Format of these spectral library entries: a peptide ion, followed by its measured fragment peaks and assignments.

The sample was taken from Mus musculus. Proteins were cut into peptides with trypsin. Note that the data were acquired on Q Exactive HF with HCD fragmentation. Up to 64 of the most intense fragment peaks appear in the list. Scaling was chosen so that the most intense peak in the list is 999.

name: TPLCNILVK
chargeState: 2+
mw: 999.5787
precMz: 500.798
ions:
  - MZ: 101.071
    rel_int: 106
  - MZ: 102.055
    rel_int: 197
  - MZ: 104.053
    rel_int: 60
  - MZ: 110.072
    rel_int: 358
  - MZ: 114.038
    rel_int: 49
  - MZ: 114.055
    rel_int: 56
  - MZ: 116.983
    rel_int: 127
  - MZ: 120.081
    rel_int: 562
  - MZ: 127.087
    rel_int: 59
  - MZ: 129.066
    rel_int: 122
  - MZ: 129.102
    rel_int: 755
    ann: "y1-H2O"
  - MZ: 130.086
    rel_int: 458
    ann: "y1-NH3"
  - MZ: 136.076
    rel_int: 367
  - MZ: 147.113
    rel_int: 889
    ann: "y1"
  - MZ: 155.081
    rel_int: 51
  - MZ: 159.091
    rel_int: 53
  - MZ: 170.060
    rel_int: 198
  - MZ: 171.113
    rel_int: 599
    ann: "a2"
  - MZ: 173.129
    rel_int: 124
  - MZ: 183.150
    rel_int: 399
  - MZ: 185.165
    rel_int: 130
  - MZ: 197.128
    rel_int: 271
  - MZ: 199.108
    rel_int: 319
    ann: "b2"
  - MZ: 199.181
    rel_int: 190
  - MZ: 201.124
    rel_int: 162
  - MZ: 204.134
    rel_int: 53
  - MZ: 211.144
    rel_int: 123
  - MZ: 213.161
    rel_int: 168
  - MZ: 213.181
    rel_int: 71
  - MZ: 215.139
    rel_int: 426
  - MZ: 228.134
    rel_int: 51
  - MZ: 229.119
    rel_int: 148
  - MZ: 244.165
    rel_int: 267
  - MZ: 246.182
    rel_int: 219
    ann: "y2"
  - MZ: 260.197
    rel_int: 62
  - MZ: 286.703
    rel_int: 52
  - MZ: 312.192
    rel_int: 50
    ann: "b3"
  - MZ: 331.144
    rel_int: 165
    ann: "internal-LCN"
  - MZ: 359.264
    rel_int: 172
    ann: "y3"
  - MZ: 399.751
    rel_int: 52
  - MZ: 444.229
    rel_int: 256
    ann: "internal-LCNI"
  - MZ: 450.274
    rel_int: 999
    ann: "y8++"
  - MZ: 484.312
    rel_int: 100
  - MZ: 505.830
    rel_int: 57
  - MZ: 508.297
    rel_int: 164
  - MZ: 513.286
    rel_int: 56
  - MZ: 514.837
    rel_int: 254
  - MZ: 515.332
    rel_int: 138
  - MZ: 528.279
    rel_int: 120
  - MZ: 541.284
    rel_int: 191
    ann: "internal-PLCNI"
  - MZ: 556.336
    rel_int: 57
  - MZ: 557.311
    rel_int: 107
  - MZ: 563.342
    rel_int: 175
  - MZ: 564.840
    rel_int: 156
  - MZ: 572.346
    rel_int: 476
  - MZ: 614.331
    rel_int: 64
    ann: "a6"
  - MZ: 619.881
    rel_int: 130
  - MZ: 628.891
    rel_int: 269
  - MZ: 642.326
    rel_int: 63
    ann: "b6"
  - MZ: 654.360
    rel_int: 135
  - MZ: 689.402
    rel_int: 739
    ann: "y6"
  - MZ: 773.412
    rel_int: 50
  - MZ: 802.487
    rel_int: 875
    ann: "y7"
  - MZ: 899.544
    rel_int: 153
    ann: "y8"
Confidence in the match: 99%

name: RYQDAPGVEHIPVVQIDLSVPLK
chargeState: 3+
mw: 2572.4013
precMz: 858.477
ions:
  - MZ: 101.072
    rel_int: 49
    ann: "imm(Q)"
  - MZ: 102.055
    rel_int: 38
    ann: "imm(E)"
  - MZ: 110.072
    rel_int: 596
    ann: "imm(H)"
  - MZ: 120.081
    rel_int: 100
  - MZ: 129.102
    rel_int: 82
    ann: "y1-H2O"
  - MZ: 130.086
    rel_int: 65
    ann: "y1-NH3"
  - MZ: 136.076
    rel_int: 73
    ann: "imm(Y)"
  - MZ: 147.113
    rel_int: 120
    ann: "y1"
  - MZ: 169.134
    rel_int: 60
    ann: "internal-PV-CO"
  - MZ: 183.150
    rel_int: 38
  - MZ: 197.128
    rel_int: 66
    ann: "internal-PV"
  - MZ: 201.125
    rel_int: 33
    ann: "internal-LS"
  - MZ: 213.060
    rel_int: 47
  - MZ: 267.109
    rel_int: 42
    ann: "internal-EH"
  - MZ: 357.250
    rel_int: 215
    ann: "y3"
  - MZ: 424.258
    rel_int: 42
    ann: "internal-PVVQ"
  - MZ: 486.252
    rel_int: 32
  - MZ: 537.342
    rel_int: 33
    ann: "internal-PVVQI"
  - MZ: 563.269
    rel_int: 210
  - MZ: 577.273
    rel_int: 999
    ann: "b10++"
  - MZ: 580.349
    rel_int: 45
  - MZ: 599.342
    rel_int: 43
  - MZ: 619.817
    rel_int: 82
  - MZ: 620.326
    rel_int: 70
  - MZ: 633.816
    rel_int: 255
    ann: "b11++"
  - MZ: 634.313
    rel_int: 277
    ann: "b11++ 13C"
  - MZ: 635.305
    rel_int: 32
  - MZ: 652.369
    rel_int: 53
    ann: "internal-PVVQID"
  - MZ: 654.404
    rel_int: 64
    ann: "y12++"
  - MZ: 654.906
    rel_int: 77
    ann: "y12++ 13C"
  - MZ: 656.433
    rel_int: 36
    ann: "y6"
  - MZ: 682.350
    rel_int: 42
    ann: "b12++"
  - MZ: 731.876
    rel_int: 39
    ann: "b13++"
  - MZ: 732.380
    rel_int: 49
    ann: "b13++ 13C"
  - MZ: 765.451
    rel_int: 31
  - MZ: 771.471
    rel_int: 31
    ann: "y7"
  - MZ: 781.408
    rel_int: 37
    ann: "b14++"
  - MZ: 788.372
    rel_int: 46
    ann: "b7"
  - MZ: 817.202
    rel_int: 35
  - MZ: 820.459
    rel_int: 38
  - MZ: 834.469
    rel_int: 43
  - MZ: 845.447
    rel_int: 52
    ann: "b15++"
  - MZ: 852.465
    rel_int: 44
    ann: "p-H2O+++"
  - MZ: 856.040
    rel_int: 30
  - MZ: 870.461
    rel_int: 54
  - MZ: 887.442
    rel_int: 94
    ann: "b8"
  - MZ: 902.473
    rel_int: 36
  - MZ: 916.954
    rel_int: 41
  - MZ: 933.546
    rel_int: 65
  - MZ: 959.493
    rel_int: 50
    ann: "b17++"
  - MZ: 959.996
    rel_int: 77
    ann: "b17++ 13C"
  - MZ: 988.484
    rel_int: 34
    ann: "a9"
  - MZ: 1012.603
    rel_int: 37
    ann: "y9"
  - MZ: 1016.482
    rel_int: 473
    ann: "b9"
  - MZ: 1050.545
    rel_int: 55
    ann: "b19-H2O++"
  - MZ: 1100.572
    rel_int: 42
    ann: "b20-NH3++"
  - MZ: 1111.668
    rel_int: 38
    ann: "y10"
  - MZ: 1153.533
    rel_int: 84
    ann: "b10"
  - MZ: 1172.610
    rel_int: 35
  - MZ: 1214.605
    rel_int: 35
  - MZ: 1238.625
    rel_int: 52
    ann: "a11"
  - MZ: 1266.622
    rel_int: 129
    ann: "b11"
  - MZ: 1307.795
    rel_int: 528
    ann: "y12"
  - MZ: 1308.798
    rel_int: 545
    ann: "y12 13C"
Confidence in the match: 99%

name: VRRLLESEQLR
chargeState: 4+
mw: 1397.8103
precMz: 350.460
ions:
  - MZ: 102.055
    rel_int: 217
    ann: "imm(E)"
  - MZ: 110.072
    rel_int: 168
  - MZ: 112.087
    rel_int: 45
    ann: "imm(R-NH3)"
  - MZ: 120.081
    rel_int: 249
    ann: "b2-NH3++"
  - MZ: 129.102
    rel_int: 184
  - MZ: 130.086
    rel_int: 92
  - MZ: 136.076
    rel_int: 69
  - MZ: 147.113
    rel_int: 160
  - MZ: 156.077
    rel_int: 69
  - MZ: 175.119
    rel_int: 236
    ann: "y1"
  - MZ: 181.097
    rel_int: 84
  - MZ: 197.128
    rel_int: 103
  - MZ: 199.108
    rel_int: 58
  - MZ: 199.181
    rel_int: 249
  - MZ: 213.413
    rel_int: 57
  - MZ: 215.139
    rel_int: 837
  - MZ: 229.653
    rel_int: 130
  - MZ: 237.142
    rel_int: 54
  - MZ: 243.134
    rel_int: 348
  - MZ: 243.662
    rel_int: 45
  - MZ: 260.197
    rel_int: 145
  - MZ: 266.175
    rel_int: 56
  - MZ: 272.170
    rel_int: 80
  - MZ: 276.154
    rel_int: 54
  - MZ: 287.150
    rel_int: 95
  - MZ: 288.202
    rel_int: 147
    ann: "y2"
  - MZ: 294.181
    rel_int: 103
  - MZ: 304.177
    rel_int: 131
  - MZ: 305.730
    rel_int: 71
  - MZ: 312.191
    rel_int: 58
  - MZ: 319.727
    rel_int: 159
    ann: "b5++"
  - MZ: 324.834
    rel_int: 59
  - MZ: 361.243
    rel_int: 82
  - MZ: 364.539
    rel_int: 45
  - MZ: 364.875
    rel_int: 74
  - MZ: 370.251
    rel_int: 173
  - MZ: 370.521
    rel_int: 90
  - MZ: 371.229
    rel_int: 65
  - MZ: 384.247
    rel_int: 225
    ann: "b6++"
  - MZ: 389.264
    rel_int: 52
  - MZ: 394.702
    rel_int: 96
  - MZ: 399.236
    rel_int: 118
    ann: "y3-NH3"
  - MZ: 404.762
    rel_int: 64
  - MZ: 413.767
    rel_int: 94
  - MZ: 416.262
    rel_int: 67
    ann: "y3"
  - MZ: 417.260
    rel_int: 179
  - MZ: 418.759
    rel_int: 96
    ann: "b7-H2O++"
  - MZ: 427.764
    rel_int: 142
    ann: "b7++"
  - MZ: 429.216
    rel_int: 56
  - MZ: 436.276
    rel_int: 58
  - MZ: 438.221
    rel_int: 257
  - MZ: 440.288
    rel_int: 185
  - MZ: 458.297
    rel_int: 999
  - MZ: 463.235
    rel_int: 124
  - MZ: 472.276
    rel_int: 123
  - MZ: 473.281
    rel_int: 208
  - MZ: 478.283
    rel_int: 73
  - MZ: 492.286
    rel_int: 79
    ann: "b8++"
  - MZ: 500.799
    rel_int: 68
  - MZ: 506.750
    rel_int: 307
  - MZ: 510.268
    rel_int: 121
  - MZ: 531.340
    rel_int: 107
  - MZ: 569.330
    rel_int: 115
  - MZ: 587.343
    rel_int: 85
Confidence in the match: 99%

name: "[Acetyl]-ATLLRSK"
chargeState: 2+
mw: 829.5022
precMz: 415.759
ions:
  - MZ: 102.056
    rel_int: 51
  - MZ: 110.072
    rel_int: 210
  - MZ: 114.055
    rel_int: 68
    ann: "b1"
  - MZ: 120.081
    rel_int: 258
  - MZ: 129.102
    rel_int: 340
    ann: "y1-H2O"
  - MZ: 130.086
    rel_int: 275
    ann: "y1-NH3"
  - MZ: 136.076
    rel_int: 299
  - MZ: 143.118
    rel_int: 53
  - MZ: 147.113
    rel_int: 359
    ann: "y1"
  - MZ: 157.134
    rel_int: 55
  - MZ: 173.129
    rel_int: 37
  - MZ: 183.149
    rel_int: 42
  - MZ: 185.165
    rel_int: 999
  - MZ: 187.144
    rel_int: 212
  - MZ: 191.049
    rel_int: 76
  - MZ: 201.123
    rel_int: 47
  - MZ: 209.103
    rel_int: 44
  - MZ: 213.160
    rel_int: 240
  - MZ: 213.306
    rel_int: 49
  - MZ: 215.103
    rel_int: 119
    ann: "b2"
  - MZ: 215.139
    rel_int: 42
  - MZ: 216.124
    rel_int: 39
  - MZ: 242.114
    rel_int: 52
  - MZ: 242.186
    rel_int: 35
  - MZ: 245.169
    rel_int: 35
  - MZ: 249.160
    rel_int: 83
  - MZ: 258.144
    rel_int: 74
  - MZ: 260.125
    rel_int: 81
  - MZ: 260.197
    rel_int: 242
  - MZ: 276.154
    rel_int: 43
  - MZ: 277.156
    rel_int: 50
  - MZ: 282.181
    rel_int: 73
  - MZ: 285.157
    rel_int: 35
  - MZ: 308.711
    rel_int: 68
    ann: "y5++"
  - MZ: 331.197
    rel_int: 109
  - MZ: 341.182
    rel_int: 35
  - MZ: 350.224
    rel_int: 55
  - MZ: 359.192
    rel_int: 122
  - MZ: 359.236
    rel_int: 177
    ann: "y6++"
  - MZ: 390.245
    rel_int: 71
    ann: "y3"
  - MZ: 402.231
    rel_int: 41
  - MZ: 404.250
    rel_int: 47
  - MZ: 406.754
    rel_int: 137
    ann: "p-H2O++"
  - MZ: 440.237
    rel_int: 92
  - MZ: 454.265
    rel_int: 55
  - MZ: 466.206
    rel_int: 69
  - MZ: 466.277
    rel_int: 45
  - MZ: 472.278
    rel_int: 65
  - MZ: 496.782
    rel_int: 64
  - MZ: 503.331
    rel_int: 406
    ann: "y4"
  - MZ: 517.337
    rel_int: 100
  - MZ: 532.304
    rel_int: 55
  - MZ: 552.304
    rel_int: 40
  - MZ: 553.311
    rel_int: 64
  - MZ: 600.375
    rel_int: 41
  - MZ: 616.415
    rel_int: 183
    ann: "y5"
  - MZ: 618.383
    rel_int: 998
  - MZ: 660.344
    rel_int: 53
  - MZ: 666.383
    rel_int: 43
  - MZ: 699.438
    rel_int: 67
  - MZ: 717.456
    rel_int: 358
    ann: "y6"
  - MZ: 747.378
    rel_int: 44
  - MZ: 802.465
    rel_int: 46
  - MZ: 818.429
    rel_int: 74
Confidence in the match: 95%
Could also be: VDLLSRK, probability 5%

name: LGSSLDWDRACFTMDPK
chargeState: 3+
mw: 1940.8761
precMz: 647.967
ions:
  - MZ: 101.071
    rel_int: 52
  - MZ: 102.056
    rel_int: 113
  - MZ: 104.053
    rel_int: 100
    ann: "imm(M)"
  - MZ: 110.072
    rel_int: 100
  - MZ: 120.081
    rel_int: 209
    ann: "imm(F)"
  - MZ: 129.102
    rel_int: 263
    ann: "y1-H2O"
  - MZ: 130.066
    rel_int: 45
  - MZ: 130.086
    rel_int: 101
    ann: "y1-NH3"
  - MZ: 136.076
    rel_int: 266
  - MZ: 143.118
    rel_int: 85
    ann: "a2"
  - MZ: 147.113
    rel_int: 230
    ann: "y1"
  - MZ: 159.091
    rel_int: 140
    ann: "imm(W)"
  - MZ: 171.113
    rel_int: 178
    ann: "b2"
  - MZ: 173.129
    rel_int: 68
    ann: "internal-SL-CO"
  - MZ: 183.150
    rel_int: 33
  - MZ: 185.165
    rel_int: 40
  - MZ: 199.072
    rel_int: 37
  - MZ: 199.181
    rel_int: 31
  - MZ: 201.123
    rel_int: 60
    ann: "internal-SL"
  - MZ: 203.122
    rel_int: 30
  - MZ: 213.432
    rel_int: 54
  - MZ: 215.140
    rel_int: 46
  - MZ: 226.155
    rel_int: 133
    ann: "y2-H2O"
  - MZ: 229.118
    rel_int: 70
    ann: "internal-LD"
  - MZ: 244.166
    rel_int: 999
    ann: "y2"
  - MZ: 258.146
    rel_int: 38
    ann: "b3"
  - MZ: 270.146
    rel_int: 39
  - MZ: 298.141
    rel_int: 36
  - MZ: 327.169
    rel_int: 35
    ann: "b4-H2O"
  - MZ: 341.219
    rel_int: 91
  - MZ: 357.253
    rel_int: 44
  - MZ: 414.271
    rel_int: 90
  - MZ: 639.426
    rel_int: 38
  - MZ: 656.350
    rel_int: 49
  - MZ: 664.359
    rel_int: 34
  - MZ: 664.840
    rel_int: 46
  - MZ: 665.339
    rel_int: 51
  - MZ: 677.347
    rel_int: 32
  - MZ: 685.301
    rel_int: 63
    ann: "y11++"
  - MZ: 685.816
    rel_int: 36
  - MZ: 728.413
    rel_int: 50
  - MZ: 742.820
    rel_int: 63
    ann: "y12++"
  - MZ: 779.402
    rel_int: 29
  - MZ: 785.361
    rel_int: 54
  - MZ: 791.410
    rel_int: 40
  - MZ: 799.374
    rel_int: 52
  - MZ: 803.431
    rel_int: 47
  - MZ: 821.724
    rel_int: 30
  - MZ: 825.357
    rel_int: 43
  - MZ: 830.389
    rel_int: 33
  - MZ: 838.422
    rel_int: 36
  - MZ: 842.890
    rel_int: 37
  - MZ: 882.426
    rel_int: 43
  - MZ: 886.392
    rel_int: 81
    ann: "y15++"
  - MZ: 887.412
    rel_int: 36
  - MZ: 906.413
    rel_int: 47
  - MZ: 914.905
    rel_int: 185
    ann: "y16++"
  - MZ: 1029.512
    rel_int: 42
  - MZ: 1126.454
    rel_int: 78
  - MZ: 1241.476
    rel_int: 94
  - MZ: 1354.563
    rel_int: 40
  - MZ: 1441.612
    rel_int: 45
  - MZ: 1528.634
    rel_int: 93
  - MZ: 1585.649
    rel_int: 185
Confidence in the match: 99%